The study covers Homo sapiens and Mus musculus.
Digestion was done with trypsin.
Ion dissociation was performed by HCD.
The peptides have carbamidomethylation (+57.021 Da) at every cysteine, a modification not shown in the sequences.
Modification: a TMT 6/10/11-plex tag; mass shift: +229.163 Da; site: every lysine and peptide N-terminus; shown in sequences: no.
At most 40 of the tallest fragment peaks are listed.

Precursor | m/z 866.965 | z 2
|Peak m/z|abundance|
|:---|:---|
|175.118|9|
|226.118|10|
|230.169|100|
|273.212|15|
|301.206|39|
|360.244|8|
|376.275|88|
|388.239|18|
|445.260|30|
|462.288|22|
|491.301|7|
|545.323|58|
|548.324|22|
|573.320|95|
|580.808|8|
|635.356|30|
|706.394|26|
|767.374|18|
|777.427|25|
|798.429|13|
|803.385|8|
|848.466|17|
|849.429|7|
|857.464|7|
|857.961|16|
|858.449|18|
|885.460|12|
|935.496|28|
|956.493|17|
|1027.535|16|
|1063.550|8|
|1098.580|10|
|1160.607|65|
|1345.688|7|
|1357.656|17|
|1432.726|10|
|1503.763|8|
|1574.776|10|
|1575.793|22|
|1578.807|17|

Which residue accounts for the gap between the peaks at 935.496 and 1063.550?
Gap of 128.054 observed, consistent with residue mass 128.059 for glutamine (Q).

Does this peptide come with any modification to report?
No.

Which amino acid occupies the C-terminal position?
Lysine, K.

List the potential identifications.
ASGQPQSAAASGDK
Confidence: secure

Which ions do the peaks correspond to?
mz,ion
226.118,internal QP
230.169,tag ion
273.212,a1+
301.206,b1+
360.244,a2+
376.275,y1+
388.239,b2+
445.260,b3+
491.301,y2+
545.323,a4+
548.324,y3+
573.320,b4+
580.808,y10++
635.356,y4+
706.394,y5+
777.427,y6+
798.429,b6+
848.466,y7+
857.464,a7+
857.961,parent-H2O++
858.449,parent-NH3++
885.460,b7+
935.496,y8+
956.493,b8+
1027.535,b9+
1063.550,y9+
1098.580,b10+
1160.607,y10+
1345.688,y12+
1357.656,b13+
1432.726,y13+

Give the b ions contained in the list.
b1, b2, b3, b4, b6, b7, b8, b9, b10 and b13.

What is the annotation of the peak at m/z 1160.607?
m/z 1160.607 is y10+: the last 10 residues (PQSAAASGDK), charge 1+.